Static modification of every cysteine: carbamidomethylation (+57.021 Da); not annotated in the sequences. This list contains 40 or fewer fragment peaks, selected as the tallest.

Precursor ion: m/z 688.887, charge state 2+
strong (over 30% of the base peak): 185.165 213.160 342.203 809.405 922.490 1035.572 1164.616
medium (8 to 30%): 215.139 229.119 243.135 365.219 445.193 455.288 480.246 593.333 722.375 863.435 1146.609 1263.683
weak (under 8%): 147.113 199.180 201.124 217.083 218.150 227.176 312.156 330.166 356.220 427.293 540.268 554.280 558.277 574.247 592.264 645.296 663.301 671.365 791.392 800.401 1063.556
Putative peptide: IVELISELDFAK
Chance of being right: 99%
Modifications: none; Molecular formula: C64H105N13O20; Calculated monoisotopic mass: 1375.7599 Da; Explained intensity: 94%; Bond coverage: 11 of 11; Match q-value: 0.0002; From protein: Large ribosomal subunit protein mL52 (LOC113498058, A0A7E5VZJ3); Location: 82-93; Species: Trichoplusia ni; Stretches of unproven order: none
Interpreted peaks:
* 147.113 = y1
* 185.165 = a2
* 199.180 = int(LI-CO)
* 201.124 = y2-NH3
* 213.160 = b2
* 215.139 = int(EL-CO)
* 217.083 = int(SE)
* 218.150 = y2
* 227.176 = int(LI)
* 229.119 = int(VE)
* 243.135 = int(EL)
* 312.156 = int(ISE-H2O)
* 330.166 = int(ISE)
* 342.203 = b3
* 356.220 = int(ELI)
* 365.219 = y3
* 427.293 = a4
* 445.193 = int(SELD)
* 455.288 = b4
* 480.246 = y4
* 593.333 = y5
* 722.375 = y6
* 791.392 = y7-H2O
* 809.405 = y7
* 922.490 = y8
* 1035.572 = y9
* 1146.609 = y10-H2O
* 1164.616 = y10
* 1263.683 = y11

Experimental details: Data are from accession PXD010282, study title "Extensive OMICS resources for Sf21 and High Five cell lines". Organisms in this study: Spodoptera frugiperda and Trichoplusia ni. The digestion used trypsin. Fragments with a clear isotope pattern were recalculated as singly charged ions.